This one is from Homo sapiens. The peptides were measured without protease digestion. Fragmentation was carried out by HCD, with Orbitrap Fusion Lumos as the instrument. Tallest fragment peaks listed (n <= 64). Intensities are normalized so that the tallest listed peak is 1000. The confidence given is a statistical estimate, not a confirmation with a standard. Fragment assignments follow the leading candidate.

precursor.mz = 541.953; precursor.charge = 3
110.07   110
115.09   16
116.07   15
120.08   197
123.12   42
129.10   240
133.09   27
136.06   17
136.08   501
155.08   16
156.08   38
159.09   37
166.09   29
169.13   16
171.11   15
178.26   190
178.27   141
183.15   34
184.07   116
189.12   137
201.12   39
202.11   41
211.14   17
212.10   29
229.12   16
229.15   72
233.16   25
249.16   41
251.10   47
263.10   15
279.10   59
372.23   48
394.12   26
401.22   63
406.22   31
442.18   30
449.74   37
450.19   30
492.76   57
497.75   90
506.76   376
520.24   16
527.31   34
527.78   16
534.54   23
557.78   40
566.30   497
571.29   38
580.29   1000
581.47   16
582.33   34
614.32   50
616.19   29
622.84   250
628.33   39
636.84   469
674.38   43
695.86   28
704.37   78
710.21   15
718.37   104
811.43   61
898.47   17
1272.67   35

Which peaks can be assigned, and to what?
imm(H) = 110.07, imm(F) = 120.08, imm(Y) = 136.08, imm(W) = 159.09, y2-H2O = 171.11, y2 = 189.12, b6++ = 406.22, b7++ = 449.74, b8-H2O++ = 497.75, b8++ = 506.76, b4 = 527.31, b9-H2O++ = 571.29, b9++ = 580.29, b10-NH3++ = 628.33, b10++ = 636.84, b5 = 674.38, b11++ = 718.37, b6 = 811.43, b7 = 898.47, b10 = 1272.67

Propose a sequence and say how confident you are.
ARLWFHSNFLYIG
Match confidence: very high

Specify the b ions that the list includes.
b4, b5, b6, b7, b8, b9, b10 and b11.

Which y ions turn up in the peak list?
y2.